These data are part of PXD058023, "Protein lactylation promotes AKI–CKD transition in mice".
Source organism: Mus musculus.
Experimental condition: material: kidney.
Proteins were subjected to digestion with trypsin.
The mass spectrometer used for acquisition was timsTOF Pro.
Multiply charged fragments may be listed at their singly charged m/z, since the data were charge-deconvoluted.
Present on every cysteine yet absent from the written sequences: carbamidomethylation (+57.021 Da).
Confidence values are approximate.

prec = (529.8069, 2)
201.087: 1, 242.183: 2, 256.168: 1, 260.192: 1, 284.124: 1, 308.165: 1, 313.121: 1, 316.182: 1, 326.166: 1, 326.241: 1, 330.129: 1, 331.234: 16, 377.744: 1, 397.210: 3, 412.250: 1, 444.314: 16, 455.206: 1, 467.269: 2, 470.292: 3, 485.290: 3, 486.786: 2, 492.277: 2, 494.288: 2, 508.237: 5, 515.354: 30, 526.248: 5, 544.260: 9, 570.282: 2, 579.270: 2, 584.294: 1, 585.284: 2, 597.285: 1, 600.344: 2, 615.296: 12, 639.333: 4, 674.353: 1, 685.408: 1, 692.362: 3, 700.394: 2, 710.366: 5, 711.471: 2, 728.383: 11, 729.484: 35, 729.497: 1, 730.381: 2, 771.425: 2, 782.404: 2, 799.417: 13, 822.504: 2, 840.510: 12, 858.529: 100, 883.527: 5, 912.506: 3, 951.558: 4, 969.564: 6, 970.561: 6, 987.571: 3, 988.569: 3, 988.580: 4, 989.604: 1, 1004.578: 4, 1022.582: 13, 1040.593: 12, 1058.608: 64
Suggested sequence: AEEK[+86.0368]ALAIK
Est. probability: 90%
Mods: hydroxyisobutyrylation on K4 | Formula: C47H83N11O16 | Monoisotopic mass: 1057.6019 Da | Precursor mass error: -2.5 ppm | Intensity explained: 77% | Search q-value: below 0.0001 | Protein: Neprilysin (Mme, Q61391) | Location: 469-477 | Protein's organism: Mus musculus | Measured neutral mass: 1057.599 Da | Residues whose order the peaks leave open: none
Matched peaks:
| m/z | ion |
|---|---|
| 201.087 | b2 |
| 330.129 | b3 |
| 331.234 | y3 |
| 444.314 | y4 |
| 494.288 | y8²⁺ |
| 515.354 | y5 |
| 526.248 | b4-H2O |
| 544.260 | b4 |
| 597.285 | b5-H2O |
| 615.296 | b5 |
| 710.366 | b6-H2O |
| 728.383 | b6 |
| 729.484 | y6 |
| 771.425 | a7 |
| 799.417 | b7 |
| 840.510 | y7-H2O |
| 858.529 | y7 |
| 912.506 | b8 |
| 969.564 | y8-H2O |
| 970.561 | y8-H2O iso1 |
| 987.571 | y8 |
| 988.569 | y8 iso1 |
| 1058.608 | parent |